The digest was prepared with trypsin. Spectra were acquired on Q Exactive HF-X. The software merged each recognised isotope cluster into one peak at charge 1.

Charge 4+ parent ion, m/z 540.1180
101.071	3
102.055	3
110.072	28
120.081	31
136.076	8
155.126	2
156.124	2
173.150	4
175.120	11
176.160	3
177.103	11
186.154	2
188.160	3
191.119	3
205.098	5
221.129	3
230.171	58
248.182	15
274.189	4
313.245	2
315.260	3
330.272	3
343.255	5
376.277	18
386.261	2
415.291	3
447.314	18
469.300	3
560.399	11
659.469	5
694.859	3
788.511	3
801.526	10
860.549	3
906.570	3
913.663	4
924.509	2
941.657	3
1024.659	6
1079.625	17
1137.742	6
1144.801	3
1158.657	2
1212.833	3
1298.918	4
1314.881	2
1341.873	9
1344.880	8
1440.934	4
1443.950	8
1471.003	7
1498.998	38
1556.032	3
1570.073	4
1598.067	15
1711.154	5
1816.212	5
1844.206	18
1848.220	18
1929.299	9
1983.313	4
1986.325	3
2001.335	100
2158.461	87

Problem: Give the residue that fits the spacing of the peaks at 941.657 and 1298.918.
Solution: The difference is 357.261, which corresponds to lysine (K) with a TMT 6/10/11-plex tag, residue mass 357.258.

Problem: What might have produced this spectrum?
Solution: {"(+229.16)-LK(+229.16)QLK(+229.16)AEVIAK(+229.16)": "near certain"}

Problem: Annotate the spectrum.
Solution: 230.17 (intact tag); 1499.00 (b7); 376.28 (y1); 447.31 (y2); 1598.07 (b8); 560.40 (y3); 1471.00 (a7); 659.47 (y4); 1711.15 (b9); 343.26 (b1); 1570.07 (a8); 1440.93 (y9-17); 1298.92 (b5); 913.66 (a4); 941.66 (b4); 315.26 (a1); 102.06 (immonium E); 788.51 (y5); 101.07 (immonium Q)

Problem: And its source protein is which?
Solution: DNA mismatch repair protein Msh2 (MSH2, P43246), residues 908 to 918.